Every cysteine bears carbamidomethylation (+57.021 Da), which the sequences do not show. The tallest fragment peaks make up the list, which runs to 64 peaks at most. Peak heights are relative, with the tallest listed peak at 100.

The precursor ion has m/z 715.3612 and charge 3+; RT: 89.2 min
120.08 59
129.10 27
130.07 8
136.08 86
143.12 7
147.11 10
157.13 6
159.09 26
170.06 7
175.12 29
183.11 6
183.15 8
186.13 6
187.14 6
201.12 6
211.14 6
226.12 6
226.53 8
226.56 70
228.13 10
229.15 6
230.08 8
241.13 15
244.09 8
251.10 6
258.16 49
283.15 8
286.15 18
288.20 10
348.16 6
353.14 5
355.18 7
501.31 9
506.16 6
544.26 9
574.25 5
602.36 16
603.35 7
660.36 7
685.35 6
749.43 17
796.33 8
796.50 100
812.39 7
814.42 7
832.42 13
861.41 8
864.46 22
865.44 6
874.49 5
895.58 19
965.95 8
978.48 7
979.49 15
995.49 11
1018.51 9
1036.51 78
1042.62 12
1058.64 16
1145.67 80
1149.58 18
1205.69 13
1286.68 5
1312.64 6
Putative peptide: EKNEAIFYIGDDFTNVIR (likely, 80%); else EKNEAIFYIGDDFTNVLR (long shot, 15%)
Mass alone cannot separate the I and L versions.
Observed mass: 2143.062 Da
Peak assignments, assuming the first: F immonium (120.08), Y immonium (136.08), y1 (175.12), y2 (288.20), y4 (501.31), y5 (602.36), b6 (685.35), y6 (749.43), b7-H2O (814.42), b7 (832.42), y7 (864.46), y8 (979.49), b8 (995.49), y9-H2O (1018.51), y9 (1036.51), y10 (1149.58), y11 (1312.64)

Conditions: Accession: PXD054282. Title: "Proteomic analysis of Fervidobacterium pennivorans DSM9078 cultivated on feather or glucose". organism=Fervidobacterium pennivorans DSM 9078. Sample conditions: strain: DSM 9078; genome: CP003260. Digestion of the proteins employed trypsin. The spectra were recorded on Orbitrap Exploris 480.